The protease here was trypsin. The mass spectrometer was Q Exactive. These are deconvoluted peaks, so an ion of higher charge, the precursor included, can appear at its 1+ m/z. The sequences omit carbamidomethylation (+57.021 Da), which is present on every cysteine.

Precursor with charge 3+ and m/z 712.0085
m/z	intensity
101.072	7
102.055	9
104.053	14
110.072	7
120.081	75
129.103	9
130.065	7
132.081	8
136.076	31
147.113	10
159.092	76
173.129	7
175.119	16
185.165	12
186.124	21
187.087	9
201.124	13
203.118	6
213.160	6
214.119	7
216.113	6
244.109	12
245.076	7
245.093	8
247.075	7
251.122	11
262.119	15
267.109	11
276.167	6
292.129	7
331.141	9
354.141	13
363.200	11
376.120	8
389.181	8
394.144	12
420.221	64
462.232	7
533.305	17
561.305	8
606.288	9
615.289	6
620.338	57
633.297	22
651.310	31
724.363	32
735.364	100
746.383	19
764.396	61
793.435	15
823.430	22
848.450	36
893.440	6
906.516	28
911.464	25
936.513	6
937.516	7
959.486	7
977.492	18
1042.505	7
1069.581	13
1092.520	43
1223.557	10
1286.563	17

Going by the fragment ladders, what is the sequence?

Precursor m/z 712.0085 at 3+ works out to 2133.004 Da neutral mass.

y ladder (C-terminus first), start = water + proton (19.018):
y1 175.119: +156.101 = R
y2 276.167: +101.048 = T
y3 363.200: +87.033 = S
y4 420.221: +57.021 = G
y5 533.305: +113.084 = L/I
y6 620.338: +87.033 = S
y7 735.364: +115.026 = D
y8 848.450: +113.086 = L/I
y9 977.492: +129.042 = E
y10 1092.520: +115.028 = D
y11 1223.557: +131.037 = M
Subtract the last y ion from the whole peptide (MH+): 910.45 = residues not identified by this step

b series (read from the N-terminus; start 1.007, a proton):
b2 267.109: +266.102 = a gap, perhaps E + H
b3 354.141: +87.032 = S
b? 651.310: +297.169 = residues not identified by this step
b? 764.396: +113.086 = L/I
b? 911.464: +147.068 = F
b? 1042.505: +131.041 = M
b? 1286.563: +244.058 = a gap, perhaps D + E

Result: <266.102>S<297.169>LFMDELDSLGSTR, incomplete where a mass is shown. Any L could be I.

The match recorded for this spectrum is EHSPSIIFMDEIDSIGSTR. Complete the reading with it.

266.102 Da is EH, whose residues add up to 266.102.
297.169 Da is PSI, whose residues add up to 297.169.
Calculated mass 2133.005 Da; observed 2133.004 Da.

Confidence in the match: 99%
Marked peaks: 102.055 -> a1, 104.053 -> immonium M, 110.072 -> immonium H, 120.081 -> immonium F, 173.129 -> internal-SI-CO, 175.119 -> y1, 201.124 -> internal-SI, 245.076 -> internal-DE, 247.075 -> internal-MD, 267.109 -> b2, 276.167 -> y2, 354.141 -> b3, 363.200 -> y3, 376.120 -> internal-MDE, 394.144 -> internal-FMD, 420.221 -> y4, 533.305 -> y5, 620.338 -> y6, 633.297 -> b6-H2O, 651.310 -> b6, 735.364 -> y7, 746.383 -> b7-H2O, 764.396 -> b7, 848.450 -> y8, 911.464 -> b8, 959.486 -> y9-H2O, 977.492 -> y9, 1042.505 -> b9, 1092.520 -> y10, 1223.557 -> y11, 1286.563 -> b11